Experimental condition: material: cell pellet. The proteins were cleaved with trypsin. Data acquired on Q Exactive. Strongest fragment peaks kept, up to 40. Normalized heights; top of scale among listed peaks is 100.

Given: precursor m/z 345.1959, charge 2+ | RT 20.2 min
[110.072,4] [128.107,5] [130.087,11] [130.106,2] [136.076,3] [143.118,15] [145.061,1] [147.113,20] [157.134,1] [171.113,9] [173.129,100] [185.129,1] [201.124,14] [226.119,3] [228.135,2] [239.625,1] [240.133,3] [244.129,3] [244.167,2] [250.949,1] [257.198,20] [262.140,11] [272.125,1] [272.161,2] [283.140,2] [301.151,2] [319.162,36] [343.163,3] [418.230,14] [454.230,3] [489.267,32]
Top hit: SLAVGDK
Certainty: almost certain, 98%
Modifications: none
Cleavages seen: 5 of 6
Protein: Lipoprotein (HMPREF9195_00111, A0AA87NTA4)
Residues: 47-53
Annotation:
[110.072,4][unassigned] [128.107,5][unassigned] [130.087,11][y1-NH3] [130.106,2][unassigned] [136.076,3][unassigned] [143.118,15][AV-CO internal] [145.061,1][unassigned] [147.113,20][y1] [157.134,1][LA-CO internal] [171.113,9][AV internal] [173.129,100][a2] [185.129,1][LA internal] [201.124,14][b2] [226.119,3][unassigned] [228.135,2][AVG internal] [239.625,1][unassigned] [240.133,3][unassigned] [244.129,3][y2-H2O] [244.167,2][a3] [250.949,1][unassigned] [257.198,20][unassigned] [262.140,11][y2] [272.125,1][VGD internal] [272.161,2][b3] [283.140,2][unassigned] [301.151,2][y3-H2O] [319.162,36][y3] [343.163,3][AVGD internal] [418.230,14][y4] [454.230,3][unassigned] [489.267,32][y5]